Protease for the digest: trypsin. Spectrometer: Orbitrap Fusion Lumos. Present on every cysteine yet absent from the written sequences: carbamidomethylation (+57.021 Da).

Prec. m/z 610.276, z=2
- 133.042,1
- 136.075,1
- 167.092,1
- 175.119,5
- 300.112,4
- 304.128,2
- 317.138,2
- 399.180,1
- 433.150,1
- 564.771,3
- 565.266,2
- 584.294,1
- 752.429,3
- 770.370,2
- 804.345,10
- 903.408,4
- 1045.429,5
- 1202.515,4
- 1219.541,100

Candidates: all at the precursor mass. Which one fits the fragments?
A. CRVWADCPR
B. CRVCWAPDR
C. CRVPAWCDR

Final answer: C, CRVPAWCDR.

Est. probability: 99%
Fragment annotation: a1 (133.042) | y1 (175.119) | b2-NH3 (300.112) | b2 (317.138) | b3-NH3 (399.180) | y3-NH3 (433.150) | b5 (584.294) | b6 (770.370) | y6 (804.345) | y7 (903.408) | b8 (1045.429) | prec (1219.541)